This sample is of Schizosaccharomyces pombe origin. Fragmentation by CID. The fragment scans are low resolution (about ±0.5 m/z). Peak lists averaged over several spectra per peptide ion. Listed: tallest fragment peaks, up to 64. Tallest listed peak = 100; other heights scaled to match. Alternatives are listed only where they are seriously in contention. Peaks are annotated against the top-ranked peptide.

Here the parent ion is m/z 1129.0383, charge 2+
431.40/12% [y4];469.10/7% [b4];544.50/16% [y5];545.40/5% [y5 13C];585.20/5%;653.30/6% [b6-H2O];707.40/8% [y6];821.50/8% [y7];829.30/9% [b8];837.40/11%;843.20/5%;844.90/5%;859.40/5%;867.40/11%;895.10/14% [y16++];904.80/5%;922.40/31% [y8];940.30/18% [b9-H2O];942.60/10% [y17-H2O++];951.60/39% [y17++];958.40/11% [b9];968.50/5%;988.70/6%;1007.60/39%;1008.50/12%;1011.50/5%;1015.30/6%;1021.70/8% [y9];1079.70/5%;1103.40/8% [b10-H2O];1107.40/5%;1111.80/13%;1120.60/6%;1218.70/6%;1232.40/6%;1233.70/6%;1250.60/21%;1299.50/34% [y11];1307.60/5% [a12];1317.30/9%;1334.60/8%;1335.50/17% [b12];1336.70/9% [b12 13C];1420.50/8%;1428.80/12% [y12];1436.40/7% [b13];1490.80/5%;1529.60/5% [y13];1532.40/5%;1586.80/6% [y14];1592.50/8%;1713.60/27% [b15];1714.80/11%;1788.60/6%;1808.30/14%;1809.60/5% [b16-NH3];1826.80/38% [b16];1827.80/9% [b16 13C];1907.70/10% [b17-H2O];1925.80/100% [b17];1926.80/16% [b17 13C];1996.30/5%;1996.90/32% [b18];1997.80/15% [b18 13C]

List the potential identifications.
C(+39.99)VILSDGTEYDVTNYLVANK
Conf.: very strong, 99%

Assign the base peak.
m/z 1925.80, ion b17, the first 17 residues (CVILSDGTEYDVTNYLV), charge 1+.

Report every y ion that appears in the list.
y4, y5, y6, y7, y8, y9, y11, y12, y13, y14, y16 and y17.